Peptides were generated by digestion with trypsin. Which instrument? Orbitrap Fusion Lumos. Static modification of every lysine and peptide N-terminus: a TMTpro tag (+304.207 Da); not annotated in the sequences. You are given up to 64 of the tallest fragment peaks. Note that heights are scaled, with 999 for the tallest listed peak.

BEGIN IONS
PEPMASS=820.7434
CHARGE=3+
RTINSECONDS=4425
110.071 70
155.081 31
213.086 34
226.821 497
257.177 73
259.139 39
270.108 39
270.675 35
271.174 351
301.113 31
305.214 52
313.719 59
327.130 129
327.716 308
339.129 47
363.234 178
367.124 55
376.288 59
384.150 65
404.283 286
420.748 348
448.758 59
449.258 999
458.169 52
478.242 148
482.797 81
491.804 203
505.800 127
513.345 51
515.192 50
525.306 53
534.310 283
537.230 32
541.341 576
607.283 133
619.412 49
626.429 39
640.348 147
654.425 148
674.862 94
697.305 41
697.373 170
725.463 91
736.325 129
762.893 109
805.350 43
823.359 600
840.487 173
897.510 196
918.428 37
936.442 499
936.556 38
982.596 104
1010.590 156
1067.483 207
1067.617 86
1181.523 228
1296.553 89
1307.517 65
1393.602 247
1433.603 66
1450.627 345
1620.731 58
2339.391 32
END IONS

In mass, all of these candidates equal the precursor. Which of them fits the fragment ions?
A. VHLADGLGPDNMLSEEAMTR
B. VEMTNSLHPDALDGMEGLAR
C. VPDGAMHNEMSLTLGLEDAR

Answer A: VHLADGLGPDNMLSEEAMTR. The b and y ion matches total 30 for A, 1 for B and 1 for C.

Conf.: 99%
Annotated peaks: immonium H 110.07 | internal-GP 155.08 | internal-PD 213.09 | y2-17 259.14 | internal-GPD 270.11 | b2^2 271.17 | cleaved tag 305.21 | internal-PDN 327.13 | b3^2 327.72 | b4^2 363.23 | a1 376.29 | internal-GPDN 384.15 | b1 404.28 | b5^2 420.75 | b6^2 449.26 | internal-PDNM 458.17 | y4 478.24 | b7^2 505.80 | a2 513.35 | b8-18^2 525.31 | b8^2 534.31 | b2 541.34 | y5 607.28 | a3 626.43 | b10^2 640.35 | b3 654.43 | y12^2 697.31 | b11^2 697.37 | b4 725.46 | y6 736.33 | b12^2 762.89 | y7-18 805.35 | y7 823.36 | b5 840.49 | b6 897.51 | y8-18 918.43 | y8 936.44 | a7 982.60 | b7 1010.59 | y9 1067.48 | b8 1067.62 | y10 1181.52 | y11 1296.55 | y12 1393.60 | y13-17 1433.60 | y13 1450.63 | y15 1620.73